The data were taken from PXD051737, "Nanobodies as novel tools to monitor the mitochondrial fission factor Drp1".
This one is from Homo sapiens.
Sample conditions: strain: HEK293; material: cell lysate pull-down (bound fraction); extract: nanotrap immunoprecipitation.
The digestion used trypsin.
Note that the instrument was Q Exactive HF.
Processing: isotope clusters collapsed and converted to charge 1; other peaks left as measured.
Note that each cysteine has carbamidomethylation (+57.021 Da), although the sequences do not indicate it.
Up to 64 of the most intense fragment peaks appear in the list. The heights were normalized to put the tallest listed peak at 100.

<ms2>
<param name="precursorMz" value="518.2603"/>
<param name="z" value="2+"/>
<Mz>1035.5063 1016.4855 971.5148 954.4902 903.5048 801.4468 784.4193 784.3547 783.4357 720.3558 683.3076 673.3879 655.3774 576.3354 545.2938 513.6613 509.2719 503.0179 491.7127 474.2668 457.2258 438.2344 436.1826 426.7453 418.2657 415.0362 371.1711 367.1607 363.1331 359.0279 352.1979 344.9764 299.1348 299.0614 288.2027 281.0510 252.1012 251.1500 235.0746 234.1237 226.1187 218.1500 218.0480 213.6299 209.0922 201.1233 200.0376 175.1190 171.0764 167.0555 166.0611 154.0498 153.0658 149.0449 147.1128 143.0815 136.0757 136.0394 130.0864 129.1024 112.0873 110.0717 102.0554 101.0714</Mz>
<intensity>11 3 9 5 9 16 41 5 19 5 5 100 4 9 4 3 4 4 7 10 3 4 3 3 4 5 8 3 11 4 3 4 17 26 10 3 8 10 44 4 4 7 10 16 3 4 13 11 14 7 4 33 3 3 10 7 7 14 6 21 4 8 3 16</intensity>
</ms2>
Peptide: SM(+15.99)QPGTSLAK (99%)
Molecular formula: C42H74N12O16S | Theoretical neutral mass: 1034.5066 Da | Mass error: -0.6 ppm | Matched intensity: 51% | Bond coverage: 6 of 9 | From protein: tRNA methyltransferase 10 homolog C (TRMT10C, Q7L0Y3) | Position in protein: 316-325 | Organism: Homo sapiens | Measured neutral mass: 1034.506 Da | Residues whose order the peaks leave open: S1-M2, G5-T6, S7-L8
Annotation:
147.1128,y_1
218.1500,y_2
418.2657,y_4
576.3354,y_6
673.3879,y_7
801.4468,y_8
235.0746,b_2
363.1331,b_3
129.1024,y_1-18
130.0864,y_1-17
201.1233,y_2-17
655.3774,y_7-18
783.4357,y_8-18
784.4193,y_8-17
171.0764,b_2-64
299.1348,b_3-64
226.1187,int. QP
101.0714,Imm-Q